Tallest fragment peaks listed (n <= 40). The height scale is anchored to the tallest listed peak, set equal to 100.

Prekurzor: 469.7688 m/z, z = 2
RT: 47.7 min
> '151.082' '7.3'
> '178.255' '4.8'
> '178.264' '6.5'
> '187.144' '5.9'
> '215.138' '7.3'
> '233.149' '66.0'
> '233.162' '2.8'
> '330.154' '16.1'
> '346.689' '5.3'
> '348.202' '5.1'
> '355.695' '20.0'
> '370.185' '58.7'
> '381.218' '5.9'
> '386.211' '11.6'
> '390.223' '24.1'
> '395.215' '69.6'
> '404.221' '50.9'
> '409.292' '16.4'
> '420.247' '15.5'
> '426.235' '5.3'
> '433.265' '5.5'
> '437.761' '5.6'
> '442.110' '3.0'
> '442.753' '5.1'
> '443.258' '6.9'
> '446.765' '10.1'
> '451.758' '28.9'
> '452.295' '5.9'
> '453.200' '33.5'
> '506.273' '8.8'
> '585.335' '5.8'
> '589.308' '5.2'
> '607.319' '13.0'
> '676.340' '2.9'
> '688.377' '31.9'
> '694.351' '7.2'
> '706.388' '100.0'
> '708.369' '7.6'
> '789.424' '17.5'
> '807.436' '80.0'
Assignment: LPHSATVTL (almost certain, 99%)
Chemical formula: C42H71N11O13
Calculated monoisotopic mass: 937.5233 Da
Matched intensity: 61%
Bonds covered: 5 of 8
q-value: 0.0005
Source protein: TBC1 domain family member 22A (TBC1D22A, Q8WUA7)
Location: 168-176
Protein's organism: Homo sapiens
Order not fixed by the main ion series: L1-H3, S4-A5
Interpreted peaks:
y2-H2O+ 215.138
y2+ 233.149
b3+ 348.202
y7-H2O++ 355.695
b8-H2O++ 395.215
b8++ 404.221
y4+ 433.265
b5+ 506.273
b6-H2O+ 589.308
b6+ 607.319
b7-H2O+ 688.377
b7+ 706.388
b8-H2O+ 789.424
b8+ 807.436

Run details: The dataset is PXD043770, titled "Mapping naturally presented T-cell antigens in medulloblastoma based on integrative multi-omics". Sample: Homo sapiens. Recorded for this sample: material: brain tumor tissue; clinical group: medulloblastoma; extract: HLA class I immunoprecipitation (W6/32). The analysis was done without digesting the sample with a protease. For these measurements the instrument was Orbitrap Fusion Lumos and fragmentation was done by CID.